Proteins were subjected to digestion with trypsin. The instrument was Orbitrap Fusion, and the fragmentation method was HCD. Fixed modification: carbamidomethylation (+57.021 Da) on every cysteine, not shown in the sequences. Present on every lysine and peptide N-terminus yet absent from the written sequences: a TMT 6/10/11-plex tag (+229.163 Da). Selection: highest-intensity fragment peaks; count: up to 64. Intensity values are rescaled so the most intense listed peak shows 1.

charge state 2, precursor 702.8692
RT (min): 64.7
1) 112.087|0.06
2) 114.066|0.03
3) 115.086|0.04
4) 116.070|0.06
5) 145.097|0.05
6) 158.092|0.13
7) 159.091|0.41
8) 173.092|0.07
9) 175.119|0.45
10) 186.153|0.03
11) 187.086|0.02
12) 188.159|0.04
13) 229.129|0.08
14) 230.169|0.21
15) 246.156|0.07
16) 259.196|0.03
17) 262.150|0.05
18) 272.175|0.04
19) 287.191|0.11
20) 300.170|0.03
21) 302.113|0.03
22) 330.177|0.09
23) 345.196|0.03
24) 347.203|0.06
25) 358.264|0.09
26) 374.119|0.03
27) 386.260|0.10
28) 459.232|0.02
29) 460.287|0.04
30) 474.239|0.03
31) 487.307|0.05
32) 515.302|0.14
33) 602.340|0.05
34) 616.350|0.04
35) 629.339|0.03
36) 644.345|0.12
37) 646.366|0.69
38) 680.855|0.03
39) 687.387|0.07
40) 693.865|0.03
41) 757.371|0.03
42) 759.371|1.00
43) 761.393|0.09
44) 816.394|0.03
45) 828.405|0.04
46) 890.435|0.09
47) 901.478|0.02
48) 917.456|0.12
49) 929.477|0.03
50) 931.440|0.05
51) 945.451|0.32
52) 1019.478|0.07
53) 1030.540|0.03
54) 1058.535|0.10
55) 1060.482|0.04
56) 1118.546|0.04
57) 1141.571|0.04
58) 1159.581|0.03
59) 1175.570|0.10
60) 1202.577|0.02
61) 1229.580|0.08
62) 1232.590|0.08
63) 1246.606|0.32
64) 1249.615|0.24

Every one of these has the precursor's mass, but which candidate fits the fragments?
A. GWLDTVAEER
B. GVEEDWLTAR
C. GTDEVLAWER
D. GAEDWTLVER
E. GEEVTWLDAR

The answer is B.

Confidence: near certain
What each peak is: {"y(1) +R": 175.12, "y(2) +A": 246.16, "y(3) +T": 347.20, "y(4) +L": 460.29, "y(5) +W": 646.37, "y(6) +D": 761.39, "y(7) +E": 890.44, "y(8) +E": 1019.48, "y(9) +V": 1118.55, "b(1) +G": 287.19, "b(2) +V": 386.26, "b(3) +E": 515.30, "b(4) +E": 644.35, "b(5) +D": 759.37, "b(6) +W": 945.45, "b(7) +L": 1058.54, "b(8) +T": 1159.58, "y(1)-NH3": 158.09, "y(2)-NH3": 229.13, "y(3)-NH3": 330.18, "y(5)-NH3": 629.34, "b(8)-H2O": 1141.57, "a(1)": 259.20, "a(2)": 358.26, "a(3)": 487.31, "a(4)": 616.35, "a(6)": 917.46, "a(7)": 1030.54, "precursor-H2O++": 693.87, "int TA-CO": 145.10, "int TA": 173.09, "int WL-CO": 272.18, "int WL": 300.17, "int DW": 302.11, "int EED": 374.12, "imm(R-NH3)": 112.09, "imm(W)": 159.09, "tag ion": 230.17}